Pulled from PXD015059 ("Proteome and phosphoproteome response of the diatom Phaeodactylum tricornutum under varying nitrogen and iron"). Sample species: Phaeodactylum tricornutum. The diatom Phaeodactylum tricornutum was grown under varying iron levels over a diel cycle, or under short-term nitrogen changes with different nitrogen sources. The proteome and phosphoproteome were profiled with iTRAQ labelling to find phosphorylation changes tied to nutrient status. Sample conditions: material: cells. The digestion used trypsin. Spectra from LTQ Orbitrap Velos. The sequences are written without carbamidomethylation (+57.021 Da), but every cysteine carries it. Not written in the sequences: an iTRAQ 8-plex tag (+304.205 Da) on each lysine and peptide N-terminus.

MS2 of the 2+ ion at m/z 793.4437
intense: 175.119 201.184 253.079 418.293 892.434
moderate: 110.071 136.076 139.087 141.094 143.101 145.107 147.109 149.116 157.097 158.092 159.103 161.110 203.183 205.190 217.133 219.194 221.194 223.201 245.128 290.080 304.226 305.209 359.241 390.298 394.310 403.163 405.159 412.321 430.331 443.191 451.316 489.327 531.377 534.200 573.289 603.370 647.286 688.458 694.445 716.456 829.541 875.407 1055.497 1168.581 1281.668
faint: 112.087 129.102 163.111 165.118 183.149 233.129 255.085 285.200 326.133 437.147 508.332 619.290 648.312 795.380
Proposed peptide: ILYPFCELAR (prob. 99%)
Modified residues: only the fixed ones | Precursor mass error: +5.5 ppm | Backbone bonds with an ion: 7 of 9 | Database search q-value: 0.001 | Species: Phaeodactylum tricornutum | Residues the ladder does not order: C6-E7, L8-A9
What each peak is: 175.119 [y1]; 359.241 [y3]; 648.312 [y5]; 795.380 [y6]; 892.434 [y7]; 1055.497 [y8]; 1168.581 [y9]; 418.293 [b1]; 531.377 [b2]; 694.445 [b3]; 158.092 [y1-NH3]; 875.407 [y7-NH3]; 390.298 [a1]; 403.163 [internal CEL]; 405.159 [internal PFC]; 437.147 [internal FCE]; 534.200 [internal PFCE]; 647.286 [internal PFCEL]; 112.087 [immonium R-NH3]; 136.076 [immonium Y]